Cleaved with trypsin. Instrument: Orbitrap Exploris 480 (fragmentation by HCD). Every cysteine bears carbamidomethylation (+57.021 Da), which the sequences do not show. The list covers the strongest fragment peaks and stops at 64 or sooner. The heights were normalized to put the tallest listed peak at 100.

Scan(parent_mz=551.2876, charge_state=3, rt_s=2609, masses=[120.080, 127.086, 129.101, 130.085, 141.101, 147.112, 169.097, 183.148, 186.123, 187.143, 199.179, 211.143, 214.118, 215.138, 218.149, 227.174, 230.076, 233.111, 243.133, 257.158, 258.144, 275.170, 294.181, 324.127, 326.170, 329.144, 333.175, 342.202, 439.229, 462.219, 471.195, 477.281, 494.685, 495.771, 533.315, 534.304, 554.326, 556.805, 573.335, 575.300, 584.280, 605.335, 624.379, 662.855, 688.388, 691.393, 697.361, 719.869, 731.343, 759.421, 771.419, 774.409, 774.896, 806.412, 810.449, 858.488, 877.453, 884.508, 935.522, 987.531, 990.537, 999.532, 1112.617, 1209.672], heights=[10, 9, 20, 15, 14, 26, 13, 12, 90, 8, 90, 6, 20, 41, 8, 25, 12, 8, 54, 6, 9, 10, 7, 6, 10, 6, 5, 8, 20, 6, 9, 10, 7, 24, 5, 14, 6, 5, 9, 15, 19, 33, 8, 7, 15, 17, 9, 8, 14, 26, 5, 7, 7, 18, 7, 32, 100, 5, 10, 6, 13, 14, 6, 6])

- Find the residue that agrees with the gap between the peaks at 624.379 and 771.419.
  Gap 147.040: methionine (M) with oxidation, residue mass 147.035.

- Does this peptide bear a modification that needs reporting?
  Yes, list oxidation on M9.

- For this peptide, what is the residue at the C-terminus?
  Residue: lysine (K).

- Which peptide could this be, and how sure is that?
  1. NVDNPLDLM[Oxidation]HLVQK (high)

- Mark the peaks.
  186.123 a2, 605.335 y10++, 147.112 y1, 214.118 b2, 129.101 y1-H2O, 130.085 y1-NH3, 999.532 y8, 326.170 int. PLD, 275.170 y2, 935.522 y8-CH4SO, 258.144 y2-NH3, 573.335 y10-CH4SO++, 342.202 int. LDL, 719.869 y12++, 624.379 y5, 257.158 y2-H2O, 1209.672 y10, 329.144 b3, 1112.617 y9, 884.508 y7, 556.805 y9++, 771.419 y6

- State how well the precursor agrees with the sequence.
  Calc. m/z 551.2873, error +0.6 ppm.

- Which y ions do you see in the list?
  y1, y2, y5, y6, y7, y8, y9, y10 and y12.

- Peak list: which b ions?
  b2 and b3.